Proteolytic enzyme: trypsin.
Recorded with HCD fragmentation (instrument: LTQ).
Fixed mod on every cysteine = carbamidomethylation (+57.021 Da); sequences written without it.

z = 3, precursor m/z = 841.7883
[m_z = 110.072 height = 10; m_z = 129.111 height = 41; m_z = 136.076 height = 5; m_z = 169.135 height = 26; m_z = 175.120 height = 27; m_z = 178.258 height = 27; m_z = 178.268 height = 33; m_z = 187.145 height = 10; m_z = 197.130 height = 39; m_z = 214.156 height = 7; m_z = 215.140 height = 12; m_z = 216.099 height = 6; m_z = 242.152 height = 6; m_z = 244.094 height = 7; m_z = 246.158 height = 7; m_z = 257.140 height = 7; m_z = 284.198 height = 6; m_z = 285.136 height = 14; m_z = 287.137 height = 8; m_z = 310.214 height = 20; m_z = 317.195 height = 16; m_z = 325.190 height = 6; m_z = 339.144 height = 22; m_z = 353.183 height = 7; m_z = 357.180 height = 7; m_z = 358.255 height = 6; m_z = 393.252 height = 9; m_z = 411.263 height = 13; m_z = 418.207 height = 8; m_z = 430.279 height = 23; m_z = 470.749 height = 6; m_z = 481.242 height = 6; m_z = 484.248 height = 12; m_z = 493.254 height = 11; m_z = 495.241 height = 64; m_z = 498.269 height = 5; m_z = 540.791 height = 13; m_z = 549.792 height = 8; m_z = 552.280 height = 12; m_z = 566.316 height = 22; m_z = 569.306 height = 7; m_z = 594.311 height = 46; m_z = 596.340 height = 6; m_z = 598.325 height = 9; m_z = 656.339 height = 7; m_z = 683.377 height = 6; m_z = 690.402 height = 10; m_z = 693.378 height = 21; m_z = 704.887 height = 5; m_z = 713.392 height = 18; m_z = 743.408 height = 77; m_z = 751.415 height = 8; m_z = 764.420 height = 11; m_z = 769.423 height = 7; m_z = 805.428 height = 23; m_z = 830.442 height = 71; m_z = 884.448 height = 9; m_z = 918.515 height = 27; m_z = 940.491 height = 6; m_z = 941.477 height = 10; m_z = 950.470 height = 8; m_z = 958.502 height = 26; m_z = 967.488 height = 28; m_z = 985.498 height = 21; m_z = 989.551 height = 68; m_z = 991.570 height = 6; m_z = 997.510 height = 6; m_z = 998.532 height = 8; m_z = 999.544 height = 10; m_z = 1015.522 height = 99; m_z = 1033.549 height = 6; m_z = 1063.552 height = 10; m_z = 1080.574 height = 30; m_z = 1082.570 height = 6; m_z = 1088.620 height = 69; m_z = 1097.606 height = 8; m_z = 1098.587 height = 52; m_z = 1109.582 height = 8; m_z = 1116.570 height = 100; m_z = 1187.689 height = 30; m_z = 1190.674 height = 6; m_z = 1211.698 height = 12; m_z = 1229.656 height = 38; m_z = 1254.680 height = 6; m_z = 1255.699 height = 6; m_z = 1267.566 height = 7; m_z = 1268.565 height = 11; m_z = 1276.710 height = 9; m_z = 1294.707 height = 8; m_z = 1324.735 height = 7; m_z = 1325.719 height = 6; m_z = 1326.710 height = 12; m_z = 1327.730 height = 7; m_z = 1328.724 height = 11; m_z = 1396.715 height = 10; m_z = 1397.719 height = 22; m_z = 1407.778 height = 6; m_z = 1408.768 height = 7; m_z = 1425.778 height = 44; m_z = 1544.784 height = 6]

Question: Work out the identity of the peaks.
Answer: y1 +R at 175.120, y2 +A at 246.158, y3 +A at 317.195, y4 +I at 430.279, y7 +PTD at 743.408, y8 +S at 830.442, y9 +Q at 958.502, y10 +G at 1015.522, y11 +T at 1116.570, y12 +I at 1229.656, y13 +V at 1328.724, y14 +P at 1425.778, y14++ at 713.392, b2 +QL at 242.152, b5 +GAQ at 498.269, b6 +A at 569.306, b7 +S at 656.339, b8 +I at 769.423, b9 +D at 884.448, b10 +T at 985.498, b11 +L at 1098.587, b13 +PV at 1294.707, y9-H2O at 940.491, y9-NH3 at 941.477, y9-H2O++ at 470.749, y10-H2O at 997.510, b4-NH3 at 353.183, b5-NH3 at 481.242, b6-NH3 at 552.280, b8-H2O at 751.415, b10-H2O at 967.488, b11-H2O at 1080.574, a2 at 214.156, internal PV-CO at 169.135, internal TL-CO at 187.145, internal PV at 197.130, internal TL at 215.140, internal QS at 216.099, internal QAS at 287.137, internal LPV at 310.214, internal TLPV at 411.263, internal PVITGQ at 596.340

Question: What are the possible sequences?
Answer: QLGAQASIDTLPVITGQSPTDIAAR 99%

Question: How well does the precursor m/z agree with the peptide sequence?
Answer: With a calculated m/z of 841.7853, the error comes to +3.6 ppm.